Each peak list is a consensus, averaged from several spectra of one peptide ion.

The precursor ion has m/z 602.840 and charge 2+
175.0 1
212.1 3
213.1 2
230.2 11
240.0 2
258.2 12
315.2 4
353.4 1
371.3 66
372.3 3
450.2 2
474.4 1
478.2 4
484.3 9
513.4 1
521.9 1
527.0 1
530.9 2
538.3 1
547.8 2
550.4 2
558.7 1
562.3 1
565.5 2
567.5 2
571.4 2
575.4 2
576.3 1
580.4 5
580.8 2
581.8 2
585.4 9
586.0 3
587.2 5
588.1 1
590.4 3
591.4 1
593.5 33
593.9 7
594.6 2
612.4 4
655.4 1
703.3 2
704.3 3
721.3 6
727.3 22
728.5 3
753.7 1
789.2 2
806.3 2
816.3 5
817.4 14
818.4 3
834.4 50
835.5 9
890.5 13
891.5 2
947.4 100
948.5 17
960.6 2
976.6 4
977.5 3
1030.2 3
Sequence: RTILCDDKLK
Estimated confidence: secure
Modifications: none
Formula: C51H93N15O16S
Calculated monoisotopic mass: 1203.6645 Da
Bond coverage: 5 of 9
Protein's organism: Schizosaccharomyces pombe
Order not fixed by the main ion series: R1-T2, K8-K10
Explained peaks: a(2) = 230.2, b(2)-H2O = 240.0, b(2) = 258.2, b(3) = 371.3, b(3) isotope = 372.3, b(4) = 484.3, b(5) = 587.2, b(5) isotope = 588.1, prec-H2O^2 = 593.5, y(6)-H2O = 703.3, y(6)-NH3 = 704.3, y(6) = 721.3, y(7)-H2O = 816.3, b(7) = 817.4, b(7) isotope = 818.4, y(7) = 834.4, y(7) isotope = 835.5, y(8) = 947.4, y(8) isotope = 948.5

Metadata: In terms of species, the sample is from Schizosaccharomyces pombe. Fragmentation used: CID. Fragment m/z values are accurate only to about 0.5.